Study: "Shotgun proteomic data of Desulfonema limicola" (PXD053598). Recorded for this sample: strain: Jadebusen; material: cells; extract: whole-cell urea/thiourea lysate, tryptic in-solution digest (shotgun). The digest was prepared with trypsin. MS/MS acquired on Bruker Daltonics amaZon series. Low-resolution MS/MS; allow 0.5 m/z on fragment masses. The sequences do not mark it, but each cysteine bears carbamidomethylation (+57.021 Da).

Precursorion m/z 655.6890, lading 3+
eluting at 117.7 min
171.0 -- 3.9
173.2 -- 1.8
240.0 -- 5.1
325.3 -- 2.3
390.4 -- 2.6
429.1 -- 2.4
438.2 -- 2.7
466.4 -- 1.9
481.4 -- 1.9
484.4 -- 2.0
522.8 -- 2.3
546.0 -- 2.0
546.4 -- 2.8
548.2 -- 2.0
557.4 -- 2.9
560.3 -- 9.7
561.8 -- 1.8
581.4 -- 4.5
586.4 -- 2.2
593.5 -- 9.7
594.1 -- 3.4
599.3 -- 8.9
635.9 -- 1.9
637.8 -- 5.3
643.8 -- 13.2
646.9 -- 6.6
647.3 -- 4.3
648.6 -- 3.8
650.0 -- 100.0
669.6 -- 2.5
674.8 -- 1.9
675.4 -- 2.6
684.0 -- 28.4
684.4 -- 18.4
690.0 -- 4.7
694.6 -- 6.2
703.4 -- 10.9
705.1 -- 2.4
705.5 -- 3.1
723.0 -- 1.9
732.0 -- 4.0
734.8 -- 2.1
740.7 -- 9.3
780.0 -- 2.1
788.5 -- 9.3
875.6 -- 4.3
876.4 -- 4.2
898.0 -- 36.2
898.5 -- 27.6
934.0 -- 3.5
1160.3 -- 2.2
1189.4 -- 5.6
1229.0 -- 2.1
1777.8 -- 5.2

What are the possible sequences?
VASIDIPVHSASDLGIDAGK (confidence 0.99)

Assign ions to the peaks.
390.4 is y4, 560.3 is y6 +GI, 875.6 is y9 +SDL, 438.2 is y9++, 684.0 is y14++, 740.7 is y15++ +I, 898.0 is y18++ +SID, 171.0 is b2 +VA, 599.3 is b6, 646.9 is b13++, 703.4 is b14++ +L, 240.0 is b3-H2O, 581.4 is b6-H2O, 637.8 is b13-H2O++, 694.6 is b14-H2O++, 788.5 is y8 or b16++, 650.0 is prec-H2O+++

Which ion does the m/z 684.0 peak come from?
The ion y14++ accounts for m/z 684.0: the last 14 residues (PVHSASDLGIDAGK), charge 2+.

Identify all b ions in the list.
b2, b6, b13 and b14.

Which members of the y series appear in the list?
y4, y6, y9, y14, y15 and y18.